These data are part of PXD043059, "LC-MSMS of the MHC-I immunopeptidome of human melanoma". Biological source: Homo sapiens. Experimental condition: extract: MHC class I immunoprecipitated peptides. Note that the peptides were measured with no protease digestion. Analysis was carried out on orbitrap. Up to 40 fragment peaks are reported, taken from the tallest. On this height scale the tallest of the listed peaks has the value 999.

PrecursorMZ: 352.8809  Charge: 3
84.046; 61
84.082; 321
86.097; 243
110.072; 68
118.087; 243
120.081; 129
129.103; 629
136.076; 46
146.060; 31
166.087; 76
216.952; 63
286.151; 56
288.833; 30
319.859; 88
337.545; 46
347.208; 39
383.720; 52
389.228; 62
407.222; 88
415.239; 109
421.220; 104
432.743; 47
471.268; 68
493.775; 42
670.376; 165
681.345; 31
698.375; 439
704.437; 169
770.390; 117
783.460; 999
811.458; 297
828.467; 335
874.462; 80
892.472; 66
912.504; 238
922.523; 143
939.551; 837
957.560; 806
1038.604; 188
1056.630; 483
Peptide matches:
#1 REARGQLKV, 0.98
PTMs: none; Formula: C44H81N17O13; Error: +0.8 ppm; Bonds covered: 4 of 8; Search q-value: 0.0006; Neutral mass: 1055.621 Da
Assigned peaks: imm E-H2O (84.046) | imm K-NH3 (84.082) | imm L/I (86.097) | y1 (118.087) | b2 (286.151) | p-NH3(3+) (347.208) | a6 (670.376) | b6-NH3 (681.345) | b6 (698.375) | a7 (783.460) | b7 (811.458) | b8-NH3 (922.523) | b8 (939.551) | p (1056.630)